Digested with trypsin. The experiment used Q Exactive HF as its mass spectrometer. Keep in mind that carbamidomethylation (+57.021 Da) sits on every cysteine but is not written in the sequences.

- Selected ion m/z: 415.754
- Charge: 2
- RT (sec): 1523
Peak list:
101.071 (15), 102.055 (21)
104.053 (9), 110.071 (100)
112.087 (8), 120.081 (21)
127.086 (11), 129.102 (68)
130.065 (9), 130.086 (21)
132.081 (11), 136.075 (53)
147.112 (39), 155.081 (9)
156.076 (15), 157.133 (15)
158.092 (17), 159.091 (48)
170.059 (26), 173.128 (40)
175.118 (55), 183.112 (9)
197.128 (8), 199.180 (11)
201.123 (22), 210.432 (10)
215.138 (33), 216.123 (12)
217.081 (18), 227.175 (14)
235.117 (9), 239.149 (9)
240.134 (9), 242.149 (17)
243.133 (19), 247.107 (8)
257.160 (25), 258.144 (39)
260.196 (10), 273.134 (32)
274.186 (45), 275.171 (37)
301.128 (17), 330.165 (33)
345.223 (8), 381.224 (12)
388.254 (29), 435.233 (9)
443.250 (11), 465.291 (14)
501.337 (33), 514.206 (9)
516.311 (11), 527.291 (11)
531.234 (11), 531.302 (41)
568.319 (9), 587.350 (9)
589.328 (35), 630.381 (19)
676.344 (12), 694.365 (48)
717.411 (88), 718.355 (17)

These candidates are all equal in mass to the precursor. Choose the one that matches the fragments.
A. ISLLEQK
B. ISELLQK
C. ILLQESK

B, i.e. ISELLQK. Matched b and y ions per candidate: 5 for A, 9 for B and 3 for C.

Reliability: confident
What each peak is:
m/z 147.112: y1
m/z 275.171: y2
m/z 388.254: y3
m/z 501.337: y4
m/z 630.381: y5
m/z 717.411: y6
m/z 201.123: b2
m/z 330.165: b3
m/z 443.250: b4
m/z 129.102: y1-H2O
m/z 130.086: y1-NH3
m/z 257.160: y2-H2O
m/z 258.144: y2-NH3
m/z 183.112: b2-H2O
m/z 173.128: a2
m/z 101.071: imm(Q)
m/z 102.055: imm(E)